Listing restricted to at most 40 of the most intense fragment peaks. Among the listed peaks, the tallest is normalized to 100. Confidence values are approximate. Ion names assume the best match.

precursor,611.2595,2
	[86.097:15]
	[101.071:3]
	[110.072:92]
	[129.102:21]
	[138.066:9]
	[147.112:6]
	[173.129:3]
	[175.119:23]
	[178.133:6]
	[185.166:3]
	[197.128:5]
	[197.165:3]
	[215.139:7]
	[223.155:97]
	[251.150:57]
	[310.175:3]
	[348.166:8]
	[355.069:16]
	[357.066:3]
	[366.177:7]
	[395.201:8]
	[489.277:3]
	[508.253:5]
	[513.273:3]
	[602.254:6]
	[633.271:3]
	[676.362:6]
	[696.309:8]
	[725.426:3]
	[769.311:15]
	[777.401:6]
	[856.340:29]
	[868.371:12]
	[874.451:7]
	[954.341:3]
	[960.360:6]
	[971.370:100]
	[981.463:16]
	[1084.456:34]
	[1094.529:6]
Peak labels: 175.119 y1+ +R, 508.253 y4+ +GFE, 696.309 y6+ +GM, 856.340 y7+ +C(+57.02), 971.370 y8+ +D, 1084.456 y9+ +I, 251.150 b2+ +HI, 366.177 b3+ +D, 954.341 y8-NH3+, 348.166 b3-H2O+, 223.155 a2+, 602.254 precursor-H2O++, 86.097 L/I immonium, 110.072 H immonium
Leading candidate: HIDC(+57.02)GMGFER (0.99)
Modifications: carbamidomethylation on C4 | Formula: C50H76N16O16S2 | Backbone bonds with an ion: 6 of 9 | From protein: Alanine--tRNA ligase (NEZAVI_LOCUS494, A0A9P0DY89) | Protein positions: 234-243 | Precursor neutral mass: 1220.504 Da | Order not shown by the fragments: G5-M6, G7-E9

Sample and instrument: The sample was obtained from Nezara viridula. Recorded for this sample: material: salivary glands; sex and stage: mature female; extract: soluble protein extract, trypsin digest. Enzymatic digestion was performed using trypsin. Instrument = Q Exactive Plus.